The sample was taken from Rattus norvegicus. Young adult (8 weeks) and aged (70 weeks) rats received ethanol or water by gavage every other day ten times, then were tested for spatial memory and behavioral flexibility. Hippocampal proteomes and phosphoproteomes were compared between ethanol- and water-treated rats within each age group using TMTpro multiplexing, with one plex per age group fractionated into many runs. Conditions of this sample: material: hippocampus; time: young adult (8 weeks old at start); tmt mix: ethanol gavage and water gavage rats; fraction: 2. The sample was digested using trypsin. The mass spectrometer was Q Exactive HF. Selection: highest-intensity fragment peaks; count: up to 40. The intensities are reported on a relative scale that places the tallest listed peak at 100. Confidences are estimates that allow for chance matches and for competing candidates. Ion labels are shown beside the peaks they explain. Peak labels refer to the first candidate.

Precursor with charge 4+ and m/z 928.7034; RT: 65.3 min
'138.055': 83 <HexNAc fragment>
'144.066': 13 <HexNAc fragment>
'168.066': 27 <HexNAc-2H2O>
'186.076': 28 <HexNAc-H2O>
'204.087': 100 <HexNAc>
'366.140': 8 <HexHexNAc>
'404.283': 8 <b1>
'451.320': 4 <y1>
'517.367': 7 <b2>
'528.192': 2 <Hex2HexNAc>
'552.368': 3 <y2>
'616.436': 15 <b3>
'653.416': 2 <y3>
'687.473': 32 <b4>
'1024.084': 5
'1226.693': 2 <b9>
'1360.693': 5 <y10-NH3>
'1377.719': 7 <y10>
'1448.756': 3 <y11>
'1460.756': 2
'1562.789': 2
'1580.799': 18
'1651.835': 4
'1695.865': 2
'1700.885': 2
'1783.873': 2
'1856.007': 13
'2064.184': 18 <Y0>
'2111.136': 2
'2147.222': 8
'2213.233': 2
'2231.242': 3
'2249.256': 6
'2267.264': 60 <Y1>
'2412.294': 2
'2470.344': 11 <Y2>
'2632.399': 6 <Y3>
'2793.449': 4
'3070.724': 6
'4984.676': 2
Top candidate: (tmtpro)-VLVAPPSEEANTTK(tmtpro) plus an N-glycan near 1648 Da; its composition is open (prob. 0.90)
Measured neutral mass: 3710.784 Da